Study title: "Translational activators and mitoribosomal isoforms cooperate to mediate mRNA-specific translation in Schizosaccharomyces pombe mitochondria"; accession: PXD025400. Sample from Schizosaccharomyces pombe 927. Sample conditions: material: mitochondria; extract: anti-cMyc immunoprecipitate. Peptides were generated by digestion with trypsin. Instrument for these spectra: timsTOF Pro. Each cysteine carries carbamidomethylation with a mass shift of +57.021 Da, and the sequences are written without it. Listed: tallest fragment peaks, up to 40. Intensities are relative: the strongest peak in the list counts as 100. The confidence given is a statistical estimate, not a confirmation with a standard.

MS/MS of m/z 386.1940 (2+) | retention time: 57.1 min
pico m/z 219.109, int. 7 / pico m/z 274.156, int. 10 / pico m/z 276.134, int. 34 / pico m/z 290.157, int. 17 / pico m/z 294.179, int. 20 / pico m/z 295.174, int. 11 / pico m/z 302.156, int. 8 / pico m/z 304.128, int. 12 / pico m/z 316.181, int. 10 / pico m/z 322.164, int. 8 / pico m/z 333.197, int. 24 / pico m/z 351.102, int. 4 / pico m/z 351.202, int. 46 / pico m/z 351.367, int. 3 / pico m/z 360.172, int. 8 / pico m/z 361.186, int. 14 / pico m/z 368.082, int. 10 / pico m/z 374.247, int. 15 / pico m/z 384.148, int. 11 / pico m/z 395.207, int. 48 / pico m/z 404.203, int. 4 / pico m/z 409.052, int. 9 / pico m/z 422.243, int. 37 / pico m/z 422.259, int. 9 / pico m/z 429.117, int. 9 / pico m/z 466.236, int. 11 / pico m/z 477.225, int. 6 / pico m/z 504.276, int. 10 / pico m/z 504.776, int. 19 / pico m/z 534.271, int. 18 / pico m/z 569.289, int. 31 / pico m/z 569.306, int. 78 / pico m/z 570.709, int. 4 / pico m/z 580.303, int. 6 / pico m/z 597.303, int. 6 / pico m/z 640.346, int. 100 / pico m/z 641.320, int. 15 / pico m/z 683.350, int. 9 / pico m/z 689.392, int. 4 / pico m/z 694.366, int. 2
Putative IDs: {"MAFAGFK": "high"}
Calculated mass: 770.3785 Da
Precursor error: -6.6 ppm
Matched intensity: 46%
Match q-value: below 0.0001
Protein match: Cytochrome c (cyc1, P00046)
Position in protein: 85-91
Annotation:
pico m/z 219.109, int. 7 unassigned / pico m/z 274.156, int. 10 unassigned / pico m/z 276.134, int. 34 FAG internal / pico m/z 290.157, int. 17 unassigned / pico m/z 294.179, int. 20 y2 / pico m/z 295.174, int. 11 unassigned / pico m/z 302.156, int. 8 unassigned / pico m/z 304.128, int. 12 unassigned / pico m/z 316.181, int. 10 unassigned / pico m/z 322.164, int. 8 a3 / pico m/z 333.197, int. 24 unassigned / pico m/z 351.102, int. 4 unassigned / pico m/z 351.202, int. 46 y3 / pico m/z 351.367, int. 3 unassigned / pico m/z 360.172, int. 8 unassigned / pico m/z 361.186, int. 14 unassigned / pico m/z 368.082, int. 10 unassigned / pico m/z 374.247, int. 15 unassigned / pico m/z 384.148, int. 11 unassigned / pico m/z 395.207, int. 48 unassigned / pico m/z 404.203, int. 4 unassigned / pico m/z 409.052, int. 9 unassigned / pico m/z 422.243, int. 37 y4 / pico m/z 422.259, int. 9 unassigned / pico m/z 429.117, int. 9 unassigned / pico m/z 466.236, int. 11 unassigned / pico m/z 477.225, int. 6 unassigned / pico m/z 504.276, int. 10 unassigned / pico m/z 504.776, int. 19 unassigned / pico m/z 534.271, int. 18 unassigned / pico m/z 569.289, int. 31 unassigned / pico m/z 569.306, int. 78 y5 / pico m/z 570.709, int. 4 unassigned / pico m/z 580.303, int. 6 unassigned / pico m/z 597.303, int. 6 unassigned / pico m/z 640.346, int. 100 y6 / pico m/z 641.320, int. 15 unassigned / pico m/z 683.350, int. 9 unassigned / pico m/z 689.392, int. 4 unassigned / pico m/z 694.366, int. 2 unassigned